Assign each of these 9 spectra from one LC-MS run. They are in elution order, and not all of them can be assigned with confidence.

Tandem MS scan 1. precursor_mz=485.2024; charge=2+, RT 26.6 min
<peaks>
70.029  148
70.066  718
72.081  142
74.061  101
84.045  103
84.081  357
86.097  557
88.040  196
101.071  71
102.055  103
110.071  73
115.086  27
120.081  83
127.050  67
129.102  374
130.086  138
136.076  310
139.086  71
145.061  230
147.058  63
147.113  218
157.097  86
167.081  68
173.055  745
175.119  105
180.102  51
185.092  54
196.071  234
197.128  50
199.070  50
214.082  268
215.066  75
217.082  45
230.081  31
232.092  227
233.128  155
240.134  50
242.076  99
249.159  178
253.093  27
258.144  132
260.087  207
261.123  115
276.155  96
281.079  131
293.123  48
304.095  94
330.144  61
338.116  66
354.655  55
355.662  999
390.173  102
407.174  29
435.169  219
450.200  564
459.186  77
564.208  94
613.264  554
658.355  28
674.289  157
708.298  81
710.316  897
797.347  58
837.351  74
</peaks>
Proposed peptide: DGSPYC[+71.0371]EK
Certainty: fairly confident, 90%
Theoretical neutral mass: 968.3909 Da
Error: -0.7 ppm
Explained intensity: 72%
Residues the ladder does not order: D1-G2
Assigned peaks: y5^2+ = 355.66, y5 = 710.32, b2 = 173.06, immonium P = 70.07, y3 = 450.20, y4 = 613.26, y1-H2O = 129.10, immonium K-NH3 = 84.08, immonium Y = 136.08, a2 = 145.06, a3 = 232.09, int(PYC[+71.0371]) = 435.17, y1 = 147.11, b3 = 260.09, a1 = 88.04, int(PY-CO) = 233.13, y1-NH3 = 130.09, y2-H2O = 258.14, int(PY) = 261.12, immonium E-H2O = 84.05, immonium E = 102.06, y6-H2O^2+ = 390.17, b3-H2O = 242.08, y2 = 276.16, int(PYC[+71.0371]E) = 564.21, int(C[+71.0371]E) = 304.10, int(SP-CO) = 157.10, y7-NH3 = 837.35, int(SP-H2O) = 167.08, int(YC[+71.0371]) = 338.12, y6 = 797.35, int(SP) = 185.09

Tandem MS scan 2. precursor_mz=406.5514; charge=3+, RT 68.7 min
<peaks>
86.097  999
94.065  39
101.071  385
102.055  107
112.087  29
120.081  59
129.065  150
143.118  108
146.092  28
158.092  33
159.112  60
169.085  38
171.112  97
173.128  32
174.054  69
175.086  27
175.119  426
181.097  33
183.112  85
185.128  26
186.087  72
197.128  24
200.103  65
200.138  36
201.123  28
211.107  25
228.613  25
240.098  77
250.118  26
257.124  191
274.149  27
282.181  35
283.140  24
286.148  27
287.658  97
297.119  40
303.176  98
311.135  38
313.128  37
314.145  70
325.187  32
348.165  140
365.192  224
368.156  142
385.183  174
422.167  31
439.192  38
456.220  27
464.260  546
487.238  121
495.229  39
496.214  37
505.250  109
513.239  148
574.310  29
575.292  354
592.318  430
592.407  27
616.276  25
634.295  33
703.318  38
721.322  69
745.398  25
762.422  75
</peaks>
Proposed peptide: AGQQAGLQVW[+3.9949]R
Certainty: fairly confident, 90%
Theoretical neutral mass: 1216.6313 Da
Error: +0.9 ppm
Explained intensity: 75%
Residues the ladder does not order: A1-G2
Assigned peaks: immonium L/I = 86.10, y3 = 464.26, y4 = 592.32, y1 = 175.12, a2 = 101.07, y4-NH3 = 575.29, y2 = 365.19, b3 = 257.12, b4 = 385.18, b2 = 129.07, b6 = 513.24, b4-NH3 = 368.16, y2-NH3 = 348.17, int(GL-CO) = 143.12, int(GL) = 171.11, b3-NH3 = 240.10, y6 = 762.42, int(GQ) = 186.09, int(GQQ) = 314.15, int(QA) = 200.10, b6-H2O = 495.23, b5-NH3 = 439.19, b6-NH3 = 496.21, y1-NH3 = 158.09, y4-H2O = 574.31, immonium R-NH3 = 112.09, b5 = 456.22, y6-NH3 = 745.40

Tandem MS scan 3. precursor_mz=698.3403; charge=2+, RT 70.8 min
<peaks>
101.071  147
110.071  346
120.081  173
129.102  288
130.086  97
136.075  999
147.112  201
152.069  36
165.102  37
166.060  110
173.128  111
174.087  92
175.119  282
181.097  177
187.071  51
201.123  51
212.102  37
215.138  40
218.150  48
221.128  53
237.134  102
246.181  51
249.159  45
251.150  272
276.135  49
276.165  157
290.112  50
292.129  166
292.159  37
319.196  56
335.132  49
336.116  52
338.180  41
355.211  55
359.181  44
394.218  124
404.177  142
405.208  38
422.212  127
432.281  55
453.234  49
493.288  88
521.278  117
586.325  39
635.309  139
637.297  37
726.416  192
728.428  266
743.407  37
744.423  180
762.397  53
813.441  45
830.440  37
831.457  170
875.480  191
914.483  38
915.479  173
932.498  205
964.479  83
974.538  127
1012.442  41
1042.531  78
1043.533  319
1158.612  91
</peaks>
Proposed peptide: GDYQTSP[+15.9949]LLETR
Certainty: leaning, 70%
Close rivals: another sequence or form (doubtful, 30%)
Assigned peaks: immonium Y = 136.08, y9-NH3 = 1043.53, y1 = 175.12, y8 = 932.50, y6-H2O = 726.42, y6 = 744.42, y8-NH3 = 915.48, y7 = 831.46, y2 = 276.17, immonium Q = 101.07, b3 = 336.12, y7-H2O = 813.44, y8-H2O = 914.48, y3 = 405.21

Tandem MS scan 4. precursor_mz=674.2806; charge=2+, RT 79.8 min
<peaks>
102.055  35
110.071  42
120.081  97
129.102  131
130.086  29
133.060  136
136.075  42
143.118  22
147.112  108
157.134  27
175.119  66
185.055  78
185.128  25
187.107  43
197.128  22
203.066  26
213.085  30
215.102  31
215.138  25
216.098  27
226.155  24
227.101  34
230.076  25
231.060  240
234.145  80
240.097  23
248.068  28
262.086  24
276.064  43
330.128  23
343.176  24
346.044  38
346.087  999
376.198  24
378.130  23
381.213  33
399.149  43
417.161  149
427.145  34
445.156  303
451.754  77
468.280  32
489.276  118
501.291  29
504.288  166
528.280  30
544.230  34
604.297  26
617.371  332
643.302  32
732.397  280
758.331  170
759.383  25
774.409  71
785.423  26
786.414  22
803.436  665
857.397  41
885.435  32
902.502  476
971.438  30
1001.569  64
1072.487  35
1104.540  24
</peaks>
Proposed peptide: DC[+57.0215]TNVN[+0.9840]DFFSK
Certainty: fairly confident, 90%
Theoretical neutral mass: 1346.5449 Da
Error: +1.3 ppm
Explained intensity: 15%
Residues the ladder does not order: D1-C2
Assigned peaks: y6 = 758.33, y1-H2O = 129.10, y1 = 147.11, immonium F = 120.08, y2 = 234.15, b2 = 276.06, y7 = 857.40, y9 = 1072.49, y3 = 381.21, y5 = 643.30, y4 = 528.28, y8 = 971.44, y1-NH3 = 130.09, a2 = 248.07

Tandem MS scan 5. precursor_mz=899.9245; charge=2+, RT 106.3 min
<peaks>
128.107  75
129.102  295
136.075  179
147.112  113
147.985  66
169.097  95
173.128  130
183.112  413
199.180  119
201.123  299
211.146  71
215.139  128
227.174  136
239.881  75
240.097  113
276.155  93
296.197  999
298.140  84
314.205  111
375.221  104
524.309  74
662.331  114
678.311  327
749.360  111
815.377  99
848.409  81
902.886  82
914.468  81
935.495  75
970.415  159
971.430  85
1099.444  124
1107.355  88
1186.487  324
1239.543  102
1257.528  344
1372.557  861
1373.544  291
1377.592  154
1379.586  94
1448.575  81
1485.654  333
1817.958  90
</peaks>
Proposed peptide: VTLLDASEYEC[+57.0215]E[+14.0157]VEK
Certainty: fairly confident, 90%
Theoretical neutral mass: 1797.8342 Da
Error: +0.1 ppm
Explained intensity: 72%
Residues the ladder does not order: V1-T2, Y9-E10, C11-E12
Assigned peaks: b3-H2O = 296.20, y11 = 1372.56, b2-H2O = 183.11, y10 = 1257.53, y12 = 1485.65, y5 = 678.31, y9 = 1186.49, b2 = 201.12, y1-H2O = 129.10, immonium Y = 136.08, y7 = 970.42, int(LL) = 227.17, a2 = 173.13, int(TL) = 215.14, y8 = 1099.44, int(LL-CO) = 199.18, y1 = 147.11, b3 = 314.21, y3 = 375.22, y2 = 276.16, b5-H2O = 524.31

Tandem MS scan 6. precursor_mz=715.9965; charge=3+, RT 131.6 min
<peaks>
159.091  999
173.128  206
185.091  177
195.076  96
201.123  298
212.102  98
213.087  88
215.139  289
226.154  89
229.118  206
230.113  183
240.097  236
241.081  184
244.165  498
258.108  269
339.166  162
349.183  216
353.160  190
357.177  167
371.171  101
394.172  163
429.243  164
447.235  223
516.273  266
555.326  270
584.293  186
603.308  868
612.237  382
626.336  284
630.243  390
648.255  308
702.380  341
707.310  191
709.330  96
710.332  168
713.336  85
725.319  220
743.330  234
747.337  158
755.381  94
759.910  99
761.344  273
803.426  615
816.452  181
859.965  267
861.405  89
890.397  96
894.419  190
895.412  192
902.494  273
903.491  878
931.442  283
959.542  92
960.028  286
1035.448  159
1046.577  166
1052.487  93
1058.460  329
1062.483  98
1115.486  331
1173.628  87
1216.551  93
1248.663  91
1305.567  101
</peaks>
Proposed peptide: QEVPSWLEN[+0.9840]MAFEHHYK
Certainty: tentative, 55%
Close rivals: another sequence or form (tentative, 45%)
Assigned peaks: immonium W = 159.09, y7 = 931.44, b2 = 258.11, b2-H2O = 240.10, y3 = 447.24, y14^2+ = 895.41, int(PSW-H2O) = 353.16, y4 = 584.29, b2-NH3 = 241.08, a2 = 230.11, b3 = 357.18, b3-H2O = 339.17, int(PSW) = 371.17, y8 = 1062.48, b6-H2O = 709.33, y5 = 713.34

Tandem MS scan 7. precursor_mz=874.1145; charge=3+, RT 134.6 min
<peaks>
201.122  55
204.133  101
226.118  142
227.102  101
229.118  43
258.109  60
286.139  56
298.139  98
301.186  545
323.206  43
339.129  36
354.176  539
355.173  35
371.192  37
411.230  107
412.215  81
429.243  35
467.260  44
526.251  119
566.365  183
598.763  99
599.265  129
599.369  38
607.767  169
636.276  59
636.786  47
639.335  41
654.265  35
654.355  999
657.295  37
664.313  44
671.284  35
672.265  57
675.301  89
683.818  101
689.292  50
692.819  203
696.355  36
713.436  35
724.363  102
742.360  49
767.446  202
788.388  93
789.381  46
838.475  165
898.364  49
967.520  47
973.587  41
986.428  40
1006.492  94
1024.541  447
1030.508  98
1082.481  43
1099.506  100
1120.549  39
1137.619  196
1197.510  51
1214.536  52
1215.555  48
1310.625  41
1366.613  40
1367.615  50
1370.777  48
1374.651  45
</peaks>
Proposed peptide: QN[+0.9840]GMKEPEALDLGVLGEALPQQPGK
Certainty: confident, 99%
Theoretical neutral mass: 2619.3214 Da
Error: +0.1 ppm
Explained intensity: 80%
Residues the ladder does not order: Q1-E6, P7-A9, P20-Q21, G24-K25
Assigned peaks: y6 = 654.36, y3 = 301.19, int(PQQ) = 354.18, y10 = 1024.54, b13^2+ = 692.82, y7 = 767.45, y11 = 1137.62, b11^2+ = 607.77, y8 = 838.48, int(PQ) = 226.12, b11-NH3^2+ = 599.27, int(PEALD) = 526.25, y8-NH3^2+ = 411.23, y2 = 204.13, b13-H2O^2+ = 683.82, int(EP) = 227.10, b10 = 1099.51, b11-H2O^2+ = 598.76, int(PEA) = 298.14, y4-NH3 = 412.22, int(GEA) = 258.11, b6-NH3 = 672.27, int(DLG) = 286.14, int(LD-CO) = 201.12, b11 = 1214.54, b11-NH3 = 1197.51, b6 = 689.29, b13-NH3 = 1367.62, b14^2+ = 742.36, b8-NH3 = 898.36, y9 = 967.52, b12^2+ = 664.31, int(LPQQ) = 467.26, b10-NH3 = 1082.48, int(LD) = 229.12, int(PEALDL) = 639.34, b13-H2O = 1366.61, b9 = 986.43, int(LGEA) = 371.19, y4 = 429.24, b6-H2O = 671.28

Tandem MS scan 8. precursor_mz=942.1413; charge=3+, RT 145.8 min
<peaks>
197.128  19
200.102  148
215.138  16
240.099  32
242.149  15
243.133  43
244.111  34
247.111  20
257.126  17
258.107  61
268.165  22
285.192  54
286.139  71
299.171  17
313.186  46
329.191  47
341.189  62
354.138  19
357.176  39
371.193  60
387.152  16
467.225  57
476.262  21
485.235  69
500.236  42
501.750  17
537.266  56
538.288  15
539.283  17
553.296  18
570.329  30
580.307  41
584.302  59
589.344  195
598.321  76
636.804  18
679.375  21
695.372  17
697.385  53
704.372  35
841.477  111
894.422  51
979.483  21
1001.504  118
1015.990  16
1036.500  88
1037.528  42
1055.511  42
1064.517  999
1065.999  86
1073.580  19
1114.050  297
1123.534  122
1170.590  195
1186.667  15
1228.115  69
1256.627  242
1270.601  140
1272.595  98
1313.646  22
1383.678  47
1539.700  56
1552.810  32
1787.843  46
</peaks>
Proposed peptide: GAALGDLVPSRPPSFSPC[+71.0371]PAEDLFPGR
Certainty: leaning, 75%
Close rivals: another sequence or form (doubtful, 25%)
Assigned peaks: y19^2+ = 1064.52, y20^2+ = 1114.05, y23^2+ = 1256.63, y21^2+ = 1170.59, y5 = 589.34, b3 = 200.10, y9 = 1001.50, y11 = 1272.60, b7 = 598.32, int(LGD) = 286.14, b6 = 485.24, y22^2+ = 1228.12, b6-H2O = 467.23, a4 = 285.19, b8 = 697.39, y16^2+ = 894.42, y3 = 329.19, y16 = 1787.84, b4 = 313.19, y19-H2O^2+ = 1055.51, b7-H2O = 580.31, int(ALGD) = 357.18, y6 = 704.37, b16 = 1552.81, y4 = 476.26, b8-H2O = 679.38, int(VP) = 197.13, y11^2+ = 636.80, y18^2+ = 1015.99, int(ALG) = 242.15

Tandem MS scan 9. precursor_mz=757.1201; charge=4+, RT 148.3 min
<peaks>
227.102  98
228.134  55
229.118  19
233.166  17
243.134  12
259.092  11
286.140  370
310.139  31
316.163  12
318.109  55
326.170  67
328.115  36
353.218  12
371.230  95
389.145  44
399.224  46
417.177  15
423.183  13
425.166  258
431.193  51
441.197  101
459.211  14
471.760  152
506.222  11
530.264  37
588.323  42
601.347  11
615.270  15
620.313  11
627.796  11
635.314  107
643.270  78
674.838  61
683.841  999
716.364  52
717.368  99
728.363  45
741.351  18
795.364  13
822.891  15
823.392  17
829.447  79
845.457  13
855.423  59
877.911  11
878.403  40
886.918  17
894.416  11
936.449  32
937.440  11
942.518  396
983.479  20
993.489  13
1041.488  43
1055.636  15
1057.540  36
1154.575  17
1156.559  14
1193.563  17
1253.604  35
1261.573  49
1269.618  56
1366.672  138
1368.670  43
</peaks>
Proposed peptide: GLDIPEVDW[+15.9949]IVQYDPPDDPKEYIHR
Certainty: leaning, 65%
Close rivals: GLDIP[+15.9949]EVDWIVQYDPPDDPKEYIHR (doubtful, 5%); another sequence or form (doubtful, 30%)
Assigned peaks, taking the likeliest candidate: y11^2+ = 683.84, y7 = 942.52, b3 = 286.14, int(DPPD) = 425.17, y7^2+ = 471.76, y11 = 1366.67, y10^2+ = 635.31, int(PEVD) = 441.20, y5 = 717.37, int(PE) = 227.10, a4 = 371.23, int(PEVDW[+15.9949]) = 643.27, int(DIP) = 326.17, y11-H2O^2+ = 674.84, y10 = 1269.62, int(DW[+15.9949]) = 318.11, int(VQ) = 228.13, int(DW[+15.9949]I) = 431.19, b4 = 399.22, b9 = 1041.49, y4 = 588.32, y14-NH3^2+ = 878.40, int(VDW[+15.9949]I) = 530.26, y8 = 1057.54, int(PDD) = 328.12, y15^2+ = 936.45, int(DPP) = 310.14, int(LD) = 229.12, y12^2+ = 741.35, y13^2+ isotope = 823.39, b10 = 1154.58, y14^2+ = 886.92, y13^2+ = 822.89, int(VDW[+15.9949]) = 417.18, y6 = 845.46, int(W[+15.9949]I) = 316.16, int(VQYD) = 506.22, y14-H2O^2+ = 877.91

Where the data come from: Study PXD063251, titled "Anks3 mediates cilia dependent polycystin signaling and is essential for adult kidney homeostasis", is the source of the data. Derived from Mus musculus. Protease: trypsin. The data come from Q Exactive Plus.